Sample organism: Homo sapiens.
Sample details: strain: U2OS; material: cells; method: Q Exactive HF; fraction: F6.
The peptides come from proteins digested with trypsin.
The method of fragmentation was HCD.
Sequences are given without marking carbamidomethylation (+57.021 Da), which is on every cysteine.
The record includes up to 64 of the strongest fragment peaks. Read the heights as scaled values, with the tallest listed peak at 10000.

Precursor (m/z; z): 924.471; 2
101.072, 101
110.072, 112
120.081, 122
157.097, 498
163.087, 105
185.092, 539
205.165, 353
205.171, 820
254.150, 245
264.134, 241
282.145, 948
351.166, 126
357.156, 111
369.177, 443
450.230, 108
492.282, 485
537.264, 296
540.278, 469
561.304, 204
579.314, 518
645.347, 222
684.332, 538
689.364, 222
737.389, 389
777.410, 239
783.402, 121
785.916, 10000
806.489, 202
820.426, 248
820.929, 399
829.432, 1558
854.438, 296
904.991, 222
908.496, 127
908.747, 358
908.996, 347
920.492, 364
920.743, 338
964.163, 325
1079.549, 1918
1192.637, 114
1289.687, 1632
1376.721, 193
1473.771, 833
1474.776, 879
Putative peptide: (carb)-FSPPSPLPQAVFSTSSR
ID confidence: 99%
Chemical formula: C83H126N22O26; Intensity explained: 83%; Cleavages seen: 12 of 16; Taxon: Homo sapiens; Observed mass: 1846.927 Da
Identified fragments: 450.230 -> y(4), 537.264 -> y(5), 684.332 -> y(6), 783.402 -> y(7), 854.438 -> y(8), 1079.549 -> y(10), 540.278 -> y(10)^2, 1192.637 -> y(11), 1289.687 -> y(12), 645.347 -> y(12)^2, 1376.721 -> y(13), 1473.771 -> y(14), 737.389 -> y(14)^2, 785.916 -> y(15)^2, 829.432 -> y(16)^2, 777.410 -> y(15)-17^2, 820.426 -> y(16)-18^2, 357.156 -> b(3)-18, 163.087 -> a(1), 157.097 -> int SP-28, 185.092 -> int SP, 264.134 -> int SPP-18, 282.145 -> int SPP, 369.177 -> int SPPS, 492.282 -> int PPSPL, 101.072 -> imm. Q, 120.081 -> imm. F, 820.929 -> y(16)-18^2 13C, 1474.776 -> y(14) 13C